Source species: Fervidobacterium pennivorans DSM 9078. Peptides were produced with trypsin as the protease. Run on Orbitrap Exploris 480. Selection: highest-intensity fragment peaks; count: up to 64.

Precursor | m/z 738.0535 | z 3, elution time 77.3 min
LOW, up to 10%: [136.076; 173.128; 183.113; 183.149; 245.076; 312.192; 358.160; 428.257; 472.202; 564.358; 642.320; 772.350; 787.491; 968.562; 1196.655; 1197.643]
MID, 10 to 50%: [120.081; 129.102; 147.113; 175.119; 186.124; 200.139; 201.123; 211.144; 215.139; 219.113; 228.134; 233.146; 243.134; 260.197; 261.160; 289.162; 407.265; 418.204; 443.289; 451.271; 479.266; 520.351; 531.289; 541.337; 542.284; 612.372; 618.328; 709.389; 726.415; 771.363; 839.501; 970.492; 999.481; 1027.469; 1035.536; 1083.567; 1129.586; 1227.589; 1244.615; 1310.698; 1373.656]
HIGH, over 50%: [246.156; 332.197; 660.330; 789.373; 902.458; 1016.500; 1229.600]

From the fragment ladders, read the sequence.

Precursor (3+) at m/z 738.0535: neutral mass 2211.139 Da.

We read the y series from the C-terminus, starting from water plus a proton (19.018):
y1 175.119: +156.101 = R
y2 289.162: +114.043 = N
y3 418.204: +129.042 = E
y4 531.289: +113.085 = L/I
y5 660.330: +129.041 = E
y6 789.373: +129.043 = E
y7 902.458: +113.085 = L/I
y8 1016.500: +114.042 = N
y9 1129.586: +113.086 = L/I
y10 1244.615: +115.029 = D
y11 1373.656: +129.041 = E
Intact peptide (MH+) less the final y ion: 838.49 = a stretch of undetermined residues

b ladder as read from the N-terminus, with a proton (1.007) as the base:
b? 541.337: +540.330 = a stretch of undetermined residues
b? 612.372: +71.035 = A
b? 726.415: +114.043 = N
b? 839.501: +113.086 = L/I
b? 1083.567: +244.066 = a gap that could be D + E
b? 1196.655: +113.088 = L/I
b? 1310.698: +114.043 = N

These steps get as far as [540.330]ANLEDLNLEELENR, leaving the gaps open. L = Leu or Ile.

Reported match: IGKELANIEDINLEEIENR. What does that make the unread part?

- IGKEL: calculated 540.327, observed 540.330
Total: 2211.138 Da calculated, 2211.139 Da from the precursor.

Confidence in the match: firm, 99%
Assignments:
m/z 789.373: y6
m/z 1016.500: y8
m/z 660.330: y5
m/z 902.458: y7
m/z 1083.567: b10
m/z 531.289: y4
m/z 726.415: b7
m/z 289.162: y2
m/z 228.134: int NI
m/z 200.139: int NI-CO
m/z 418.204: y3
m/z 175.119: y1
m/z 542.284: b10++
m/z 999.481: y8-NH3
m/z 1244.615: y10
m/z 215.139: int EL-CO
m/z 839.501: b8
m/z 243.134: int EL
m/z 612.372: b6
m/z 541.337: b5
m/z 771.363: y6-H2O
m/z 709.389: b7-NH3
m/z 186.124: int GK
m/z 1310.698: b12
m/z 1129.586: y9
m/z 1227.589: y10-NH3
m/z 1373.656: y11
m/z 642.320: y5-H2O
m/z 358.160: int IED
m/z 1196.655: b11
m/z 772.350: y6-NH3
m/z 472.202: int NIED
m/z 245.076: int ED